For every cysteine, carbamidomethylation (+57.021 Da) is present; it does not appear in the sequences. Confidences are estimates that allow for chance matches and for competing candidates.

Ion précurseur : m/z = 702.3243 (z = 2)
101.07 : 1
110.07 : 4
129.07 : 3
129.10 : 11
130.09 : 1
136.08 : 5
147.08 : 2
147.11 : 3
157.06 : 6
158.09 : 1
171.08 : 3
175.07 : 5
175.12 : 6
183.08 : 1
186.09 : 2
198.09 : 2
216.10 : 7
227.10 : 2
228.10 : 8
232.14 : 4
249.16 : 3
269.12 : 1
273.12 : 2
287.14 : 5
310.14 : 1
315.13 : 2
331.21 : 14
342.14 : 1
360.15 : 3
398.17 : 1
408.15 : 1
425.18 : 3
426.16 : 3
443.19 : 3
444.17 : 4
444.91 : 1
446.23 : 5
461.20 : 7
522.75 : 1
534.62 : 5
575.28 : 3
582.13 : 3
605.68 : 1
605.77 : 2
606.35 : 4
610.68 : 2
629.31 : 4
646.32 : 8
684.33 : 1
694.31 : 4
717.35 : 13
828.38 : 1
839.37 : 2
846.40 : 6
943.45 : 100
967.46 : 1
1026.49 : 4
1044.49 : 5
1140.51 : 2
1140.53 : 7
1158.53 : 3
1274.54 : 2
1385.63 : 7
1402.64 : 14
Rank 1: SSANTPEAAEDVGR 0.99
Elemental formula: C55H90N18O25 | Theoretical neutral mass: 1402.6325 Da | Mass error: +1.1 ppm | Intensity explained: 70% | Bond coverage: 12 of 13 | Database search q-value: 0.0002 | Protein: SEC7 domain-containing protein (Tb08.26N11.250, Q581Z8) | Taxon: Trypanosoma brucei | Observed mass: 1402.634 Da | Stretches of unproven order: none
Fragment ions: {"a2": 147.08, "b2-H2O": 157.06, "y1-NH3": 158.09, "b2": 175.07, "y1": 175.12, "internal AN": 186.09, "internal NT-H2O": 198.09, "internal NT": 216.10, "internal PE": 227.10, "b3-H2O": 228.10, "y2": 232.14, "internal ANT-H2O": 269.12, "internal SAN": 273.12, "internal ANT": 287.14, "y3": 331.21, "b4-H2O": 342.14, "b4": 360.15, "b5-H2O": 443.19, "b5-NH3": 444.17, "y4": 446.23, "b5": 461.20, "y10^2": 522.75, "y5": 575.28, "y6": 646.32, "y7": 717.35, "y8-H2O": 828.38, "y8": 846.40, "y9": 943.45, "y10-H2O": 1026.49, "y10": 1044.49, "y11-H2O": 1140.53, "y11": 1158.53}

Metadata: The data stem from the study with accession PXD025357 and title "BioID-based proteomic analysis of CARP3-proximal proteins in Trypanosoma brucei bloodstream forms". The sample under study is from Trypanosoma brucei. Recorded for this sample: material: cells; time: bloodstream form. Proteolytic enzyme: trypsin. Measured on Q Exactive. The peak lists were processed by MaxQuant, which moves fragments of known charge to their 1+ m/z.